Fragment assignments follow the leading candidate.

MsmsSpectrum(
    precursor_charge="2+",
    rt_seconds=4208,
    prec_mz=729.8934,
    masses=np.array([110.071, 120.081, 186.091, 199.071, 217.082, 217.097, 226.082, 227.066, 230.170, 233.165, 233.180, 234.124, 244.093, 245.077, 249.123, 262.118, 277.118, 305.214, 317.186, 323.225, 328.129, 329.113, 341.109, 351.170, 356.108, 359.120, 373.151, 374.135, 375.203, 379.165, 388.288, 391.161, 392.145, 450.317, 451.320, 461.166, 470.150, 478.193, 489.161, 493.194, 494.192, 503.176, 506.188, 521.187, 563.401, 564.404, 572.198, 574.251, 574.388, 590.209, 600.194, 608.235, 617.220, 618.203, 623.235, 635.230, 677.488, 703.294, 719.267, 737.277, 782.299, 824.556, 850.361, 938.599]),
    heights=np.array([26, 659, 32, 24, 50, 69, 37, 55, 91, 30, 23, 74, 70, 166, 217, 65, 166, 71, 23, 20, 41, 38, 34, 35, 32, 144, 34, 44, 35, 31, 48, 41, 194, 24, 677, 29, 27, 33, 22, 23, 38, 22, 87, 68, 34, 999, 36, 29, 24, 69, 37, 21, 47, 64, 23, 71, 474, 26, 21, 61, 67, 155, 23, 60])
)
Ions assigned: y1 +K[TMTpro] at 451.320, y2 +L at 564.404, y3 +I at 677.488, y4 +F at 824.556, y5 +N at 938.599, b2 +FE at 277.118, b3 +D at 392.145, b4 +E at 521.187, b5 +N at 635.230, b6 +F at 782.299, b3-H2O at 374.135, b4-H2O at 503.176, b5-H2O at 617.220, b5-NH3 at 618.203, a2 at 249.123, a4 at 493.194, int ED-CO at 217.082, int EN-H2O at 226.082, int ED-H2O at 227.066, int NF-CO at 234.124, int EN at 244.093, int ED at 245.077, int NF at 262.118, int DEN-H2O at 341.109, int DEN at 359.120, int ENF-H2O at 373.151, int NFI at 375.203, int ENF at 391.161, int DENF at 506.188, imm. F at 120.081, cleaved tag at 305.214
Peptide call: FEDENFILK[TMTpro]
Match confidence: 99%
Precursor mass error: -0.3 ppm; Explained intensity: 81%; Backbone bonds with an ion: 7 of 8; Observed mass: 1457.772 Da; Residues whose order the peaks leave open: F1-E2

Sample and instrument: Source species: Rattus norvegicus. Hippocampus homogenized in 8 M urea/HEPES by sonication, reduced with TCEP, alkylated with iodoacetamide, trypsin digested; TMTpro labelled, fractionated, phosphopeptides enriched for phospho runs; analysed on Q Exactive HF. Experimental condition: material: hippocampus; time: young adult (8 weeks old at start); tmt mix: ethanol gavage and water gavage rats; fraction: 14. Digestion was done with trypsin. These spectra were measured on Q Exactive HF.